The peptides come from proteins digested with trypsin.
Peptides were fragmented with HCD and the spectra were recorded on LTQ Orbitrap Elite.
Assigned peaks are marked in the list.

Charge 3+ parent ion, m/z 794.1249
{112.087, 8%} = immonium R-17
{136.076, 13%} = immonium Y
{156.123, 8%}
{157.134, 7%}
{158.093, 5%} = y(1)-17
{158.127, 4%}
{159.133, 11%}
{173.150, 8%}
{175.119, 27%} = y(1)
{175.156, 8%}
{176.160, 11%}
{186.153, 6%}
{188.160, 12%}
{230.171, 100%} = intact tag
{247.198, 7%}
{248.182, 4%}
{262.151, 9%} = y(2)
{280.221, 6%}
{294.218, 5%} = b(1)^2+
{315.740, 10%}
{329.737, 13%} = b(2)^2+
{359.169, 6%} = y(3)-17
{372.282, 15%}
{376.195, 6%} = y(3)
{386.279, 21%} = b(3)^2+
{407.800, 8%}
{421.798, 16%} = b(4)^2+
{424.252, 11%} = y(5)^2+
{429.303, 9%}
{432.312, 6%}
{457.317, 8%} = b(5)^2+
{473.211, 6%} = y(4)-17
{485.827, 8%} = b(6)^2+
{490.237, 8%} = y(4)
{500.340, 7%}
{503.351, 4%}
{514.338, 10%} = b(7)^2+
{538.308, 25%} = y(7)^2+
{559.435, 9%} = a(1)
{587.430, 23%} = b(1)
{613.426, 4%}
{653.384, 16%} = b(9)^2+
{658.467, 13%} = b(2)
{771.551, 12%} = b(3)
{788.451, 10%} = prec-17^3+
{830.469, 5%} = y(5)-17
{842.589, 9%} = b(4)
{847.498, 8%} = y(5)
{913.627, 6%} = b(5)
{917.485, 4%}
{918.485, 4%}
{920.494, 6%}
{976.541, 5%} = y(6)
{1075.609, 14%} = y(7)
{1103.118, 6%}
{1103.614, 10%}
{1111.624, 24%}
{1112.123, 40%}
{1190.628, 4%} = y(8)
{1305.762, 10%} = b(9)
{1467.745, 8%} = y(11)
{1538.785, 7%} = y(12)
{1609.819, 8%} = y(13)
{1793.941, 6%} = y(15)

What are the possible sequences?
[+229.1629]-K[+229.1629]ALAAGGYDVEK[+229.1629]NNSR
Match confidence: 99%

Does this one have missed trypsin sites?
After K1 and K12; 2 in total.

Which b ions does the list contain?
b1, b2, b3, b4, b5, b6, b7 and b9.